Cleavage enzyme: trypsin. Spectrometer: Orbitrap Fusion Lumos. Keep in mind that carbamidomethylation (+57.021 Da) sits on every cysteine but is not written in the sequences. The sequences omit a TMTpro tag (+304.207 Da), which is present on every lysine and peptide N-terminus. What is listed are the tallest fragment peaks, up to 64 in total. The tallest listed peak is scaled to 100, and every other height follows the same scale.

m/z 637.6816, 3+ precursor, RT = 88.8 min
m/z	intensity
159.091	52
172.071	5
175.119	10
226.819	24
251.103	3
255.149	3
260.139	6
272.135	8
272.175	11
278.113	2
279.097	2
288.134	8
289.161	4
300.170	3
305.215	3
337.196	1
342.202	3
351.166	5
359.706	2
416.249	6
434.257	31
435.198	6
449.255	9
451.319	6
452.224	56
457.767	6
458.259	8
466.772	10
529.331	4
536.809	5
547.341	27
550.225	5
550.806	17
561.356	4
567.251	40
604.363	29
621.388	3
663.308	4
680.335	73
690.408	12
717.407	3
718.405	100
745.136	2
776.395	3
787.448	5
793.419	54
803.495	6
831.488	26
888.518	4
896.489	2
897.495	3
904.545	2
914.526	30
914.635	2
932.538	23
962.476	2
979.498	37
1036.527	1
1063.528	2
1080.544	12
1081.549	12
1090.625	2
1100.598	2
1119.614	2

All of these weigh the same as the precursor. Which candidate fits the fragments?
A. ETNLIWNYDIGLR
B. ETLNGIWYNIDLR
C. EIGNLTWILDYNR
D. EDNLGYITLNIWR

EIGNLTWILDYNR, listed as C. Totals of matched b and y ions: 3 for A, 5 for B, 14 for C and 2 for D.

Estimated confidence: 0.99
Explained peaks: 718.41 is b4 | 680.34 is y5 | 452.22 is y3 | 793.42 is y6 | 159.09 is immonium W | 567.25 is y4 | 979.50 is y7 | 434.26 is b1 | 914.53 is b6-H2O | 604.36 is b3 | 547.34 is b2 | 831.49 is b5 | 932.54 is b6 | 1081.55 is y8+i | 690.41 is a4 | 1080.54 is y8 | 272.18 is internal WI-CO | 175.12 is y1 | 272.14 is y2-NH3 | 288.13 is internal TW | 435.20 is y3-NH3 | 803.50 is a5 | 260.14 is internal TW-CO | 172.07 is internal GN | 550.23 is y4-NH3 | 663.31 is y5-NH3 | 289.16 is y2 | 529.33 is b2-H2O | 342.20 is internal ILD | 300.17 is internal WI | 305.22 is cleaved tag | 251.10 is internal DY-CO | 776.40 is y6-NH3 | 904.55 is a6 | 962.48 is y7-NH3 | 278.11 is internal YN | 1100.60 is b7-H2O | 279.10 is internal DY | 1063.53 is y8-NH3